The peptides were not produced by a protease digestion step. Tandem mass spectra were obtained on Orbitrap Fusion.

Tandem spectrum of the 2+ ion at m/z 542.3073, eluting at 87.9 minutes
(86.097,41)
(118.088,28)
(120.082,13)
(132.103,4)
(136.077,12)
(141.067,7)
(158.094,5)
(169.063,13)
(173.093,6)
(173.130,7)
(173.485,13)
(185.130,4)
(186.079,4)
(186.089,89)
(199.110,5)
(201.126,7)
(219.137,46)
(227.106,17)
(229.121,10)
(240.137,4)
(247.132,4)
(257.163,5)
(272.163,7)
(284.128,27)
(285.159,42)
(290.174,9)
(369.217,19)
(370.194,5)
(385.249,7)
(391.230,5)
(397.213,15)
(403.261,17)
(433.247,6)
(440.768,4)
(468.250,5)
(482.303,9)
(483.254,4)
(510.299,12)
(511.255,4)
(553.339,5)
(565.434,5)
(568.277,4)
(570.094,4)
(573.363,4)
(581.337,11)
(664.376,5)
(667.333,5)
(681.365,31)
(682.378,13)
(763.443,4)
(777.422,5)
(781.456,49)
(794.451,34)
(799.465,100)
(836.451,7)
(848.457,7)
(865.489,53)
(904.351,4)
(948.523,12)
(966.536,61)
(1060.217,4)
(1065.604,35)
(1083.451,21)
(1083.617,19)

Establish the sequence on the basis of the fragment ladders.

The 2+ precursor ion, m/z 542.3073, has neutral mass 1082.600 Da.

From the C-terminus, the y series, with water plus one proton (19.018) as its origin:
y1 118.088: +99.070 = V
y2 219.137: +101.049 = T
y3 290.174: +71.037 = A
y4 403.261: +113.087 = L/I
y6 573.363: +170.102 = a gap, perhaps A + V, or G + L/I
y8 799.465: +226.102 = a gap, perhaps E + P
Remaining mass between the last y ion and MH+: 284.14 = a gap, perhaps F + H, or Q + R

In the b series, reading runs from the N-terminus and begins at a proton (1.007):
b2 186.089: +185.082 = a gap, perhaps A + N, or G + Q
b3 285.159: +99.070 = V
b5 511.255: +226.096 = a gap, perhaps E + P
b6 568.277: +57.022 = G
b7 681.365: +113.088 = L/I
b8 794.451: +113.086 = L/I
b9 865.489: +71.038 = A
b10 966.536: +101.047 = T
Delta (MH+ - H2O - last b): 99.06 = V

So far the sequence reads (185.082 Da)V(226.096 Da)GLLATV, with masses in place of the unread parts. Read L as L or I.

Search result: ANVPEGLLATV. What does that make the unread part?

The gap of 185.082 is AN, calculated 185.080.
The gap of 226.096 is PE, calculated 226.095.
The whole peptide comes to 1082.597 Da, against 1082.600 measured.

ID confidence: 0.99
Peaks accounted for: 86.097 [L/I immonium] | 118.088 [y1] | 158.094 [a2] | 169.063 [b2-NH3] | 173.093 [internal AT] | 185.130 [internal LA] | 186.089 [b2] | 199.110 [internal PE-CO] | 201.126 [y2-H2O] | 219.137 [y2] | 227.106 [internal PE] | 257.163 [a3] | 272.163 [y3-H2O] | 284.128 [internal PEG] | 285.159 [b3] | 290.174 [y3] | 385.249 [y4-H2O] | 397.213 [internal PEGL] | 403.261 [y4] | 510.299 [internal PEGLL] | 511.255 [b5] | 568.277 [b6] | 573.363 [y6] | 581.337 [internal PEGLLA] | 681.365 [b7] | 777.422 [b8-NH3] | 781.456 [y8-H2O] | 794.451 [b8] | 799.465 [y8] | 848.457 [b9-NH3] | 865.489 [b9] | 948.523 [b10-H2O] | 966.536 [b10] | 1083.617 [precursor]